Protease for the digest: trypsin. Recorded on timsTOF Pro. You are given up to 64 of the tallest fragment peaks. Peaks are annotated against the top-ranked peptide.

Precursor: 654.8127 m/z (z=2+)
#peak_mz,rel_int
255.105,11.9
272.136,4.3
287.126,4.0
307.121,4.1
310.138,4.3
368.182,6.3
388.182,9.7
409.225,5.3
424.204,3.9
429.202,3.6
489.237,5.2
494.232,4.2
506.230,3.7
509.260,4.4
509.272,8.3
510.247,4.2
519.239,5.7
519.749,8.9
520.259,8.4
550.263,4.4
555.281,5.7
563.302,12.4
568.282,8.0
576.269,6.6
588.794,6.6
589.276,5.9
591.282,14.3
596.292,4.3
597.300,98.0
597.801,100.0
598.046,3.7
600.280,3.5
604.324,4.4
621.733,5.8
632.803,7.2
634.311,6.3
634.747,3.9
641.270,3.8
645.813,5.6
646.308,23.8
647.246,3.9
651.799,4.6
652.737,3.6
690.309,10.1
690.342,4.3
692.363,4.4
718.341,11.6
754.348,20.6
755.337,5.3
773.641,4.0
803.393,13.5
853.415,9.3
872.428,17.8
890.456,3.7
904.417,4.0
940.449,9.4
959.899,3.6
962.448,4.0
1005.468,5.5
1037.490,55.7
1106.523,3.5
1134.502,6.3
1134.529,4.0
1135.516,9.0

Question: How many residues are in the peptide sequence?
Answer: Its length is 10 residues.

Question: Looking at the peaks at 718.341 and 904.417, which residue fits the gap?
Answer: The interval measures 186.076 and matches tryptophan (W), residue mass 186.079.

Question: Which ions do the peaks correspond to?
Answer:
  591.282 y4
  754.348 y5 +Y
  853.415 y6 +V
  940.449 y7 +S
  1037.490 y8 +P
  597.300 y9++ +R
  272.136 b2 +DR
  555.281 b5 +PSV
  718.341 b6 +Y
  904.417 b7 +W
  1005.468 b8 +T
  1134.529 b9 +E
  388.182 y3-NH3
  510.247 y8-H2O++
  588.794 y9-NH3++
  255.105 b2-NH3
  494.232 b8-H2O++
  645.813 prec-H2O++
  646.308 prec-NH3++
  550.263 internal-VYWT
  597.801 y9++ isotope

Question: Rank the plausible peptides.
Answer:
1. DRPSVYWTER: 99%

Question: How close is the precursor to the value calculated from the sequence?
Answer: Computed m/z 654.8202, giving -11.5 ppm error.

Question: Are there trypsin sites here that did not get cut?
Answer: None were missed.

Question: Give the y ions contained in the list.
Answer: y4, y5, y6, y7, y8 and y9.

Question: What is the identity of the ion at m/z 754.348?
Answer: The m/z 754.348 peak is y5, meaning the last 5 residues (YWTER), charge 1+.